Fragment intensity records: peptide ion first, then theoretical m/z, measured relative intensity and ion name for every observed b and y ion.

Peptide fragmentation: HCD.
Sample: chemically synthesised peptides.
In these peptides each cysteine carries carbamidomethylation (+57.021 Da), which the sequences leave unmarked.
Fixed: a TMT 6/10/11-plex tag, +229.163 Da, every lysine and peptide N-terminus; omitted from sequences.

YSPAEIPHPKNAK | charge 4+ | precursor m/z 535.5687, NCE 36
1015.666   5 = y5 / 890.482   18 = b6
777.398   49 = b5 / 681.935   1 = y8++
648.355   13 = b4 / 625.393   36 = y7++
576.866   12 = y6++ / 562.801   1 = b8++
561.356   3 = y3 / 508.337   100 = y5++
480.266   10 = b2 / 459.810   4 = y4++
454.959   2 = y8+++ / 447.313   1 = y2
417.264   8 = y7+++ / 393.234   3 = b1
384.913   5 = y6+++ / 376.276   3 = y1
339.227   2 = y5+++

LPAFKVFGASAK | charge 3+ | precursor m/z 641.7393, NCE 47
1265.798   2 = y8 / 1015.670   2 = b5
908.540   14 = y7 / 809.472   36 = y6
790.982   10 = y11++ / 742.456   4 = y10++
706.937   5 = y9++ / 695.437   2 = b9++
662.403   32 = y5 / 659.918   4 = b8++
658.413   10 = b4 / 633.403   5 = y8++
631.407   3 = b7++ / 605.382   15 = y4
557.873   5 = b6++ / 534.345   27 = y3
511.344   13 = b3 / 508.339   13 = b5++
447.313   20 = y2 / 440.307   8 = b2
376.276   41 = y1 / 343.254   100 = b1

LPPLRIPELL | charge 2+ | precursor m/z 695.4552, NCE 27
1047.656   76 = y9 / 950.603   2 = y8
919.629   2 = b6 / 629.908   11 = b9++
584.365   1 = y5 / 573.366   14 = b8++
524.332   16 = y9++ / 471.281   6 = y4
460.318   7 = b6++ / 440.307   2 = b2
403.776   2 = b5++ / 343.254   100 = b1
245.186   2 = y2

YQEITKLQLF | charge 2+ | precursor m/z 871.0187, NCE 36
1348.804   9 = y9 / 1334.808   2 = b7
1221.724   8 = b6 / 1220.745   9 = y8
1091.703   11 = y7 / 978.619   18 = y6
877.571   13 = y5 / 864.466   23 = b5
788.479   25 = b9++ / 763.419   33 = b4
731.937   100 = b8++ / 667.908   45 = b7++
650.335   55 = b3 / 611.366   54 = b6++
610.876   3 = y8++ / 521.292   25 = b2
393.234   36 = b1 / 279.170   1 = y2
166.086   4 = y1

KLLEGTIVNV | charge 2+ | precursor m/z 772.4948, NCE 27
1312.860   5 = b8 / 1213.792   6 = b7
1100.708   3 = b6 / 942.639   2 = b4
813.596   2 = b3 / 713.955   60 = b9++
656.934   100 = b8++ / 607.400   63 = b7++
587.428   2 = b1 / 550.858   18 = b6++
500.334   1 = b5++ / 331.198   5 = y3
232.129   10 = y2

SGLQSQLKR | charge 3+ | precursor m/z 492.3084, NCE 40
1158.716   2 = y8 / 988.610   3 = y6
943.541   7 = b7 / 860.552   5 = y5
830.457   13 = b6 / 773.519   1 = y4
702.398   13 = b5 / 650.903   44 = b8++
615.366   37 = b4 / 579.861   23 = y8++
551.351   8 = y7++ / 532.377   4 = y2
494.809   9 = y6++ / 487.308   97 = b3
430.779   9 = y5++ / 387.263   7 = y4++
374.224   59 = b2 / 323.234   5 = y3++
317.202   16 = b1 / 266.692   5 = y2++
175.119   100 = y1

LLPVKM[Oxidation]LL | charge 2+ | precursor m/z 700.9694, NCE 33
1058.684   12 = y7 / 945.600   43 = y6
848.548   1 = y5 / 749.479   5 = y4
652.460   9 = b4 / 635.422   22 = b7++
578.880   18 = b6++ / 553.391   2 = b3
529.846   3 = y7++ / 505.362   18 = b5++
473.304   4 = y6++ / 456.338   100 = b2
343.254   72 = b1

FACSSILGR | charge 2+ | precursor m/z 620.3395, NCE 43
1008.539   3 = b7 / 895.455   24 = b6
863.440   37 = y8 / 792.403   16 = y7
782.370   95 = b5 / 695.338   40 = b4
632.373   14 = y6 / 608.306   34 = b3
545.341   11 = y5 / 458.309   11 = y4
448.276   37 = b2 / 377.239   56 = b1
345.224   21 = y3 / 232.140   23 = y2
175.119   100 = y1

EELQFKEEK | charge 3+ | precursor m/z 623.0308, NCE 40
1138.687   12 = y5 / 991.619   13 = y4
876.466   30 = b5 / 754.940   27 = y8++
746.408   22 = b8++ / 729.398   66 = b4
690.419   27 = y7++ / 681.887   17 = b7++
634.361   60 = y3 / 633.877   14 = y6++
601.339   47 = b3 / 569.847   28 = y5++
505.318   42 = y2 / 496.313   15 = y4++
488.255   100 = b2 / 376.276   66 = y1
359.213   58 = b1

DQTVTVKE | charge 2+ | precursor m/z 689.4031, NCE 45
905.551   12 = y6 / 873.488   11 = b6
804.503   11 = y5 / 774.419   35 = b5
705.434   33 = y4 / 673.372   42 = b4
604.387   19 = y3 / 574.303   57 = b3
505.318   49 = y2 / 473.256   43 = b2
345.197   100 = b1

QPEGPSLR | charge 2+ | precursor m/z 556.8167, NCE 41
825.430   21 = b6 / 755.405   96 = y7
658.352   9 = y6 / 641.346   37 = b4
584.324   27 = b3 / 529.309   79 = y5
472.288   8 = y4 / 375.235   1 = y3
358.229   100 = b1 / 288.203   6 = y2
175.119   62 = y1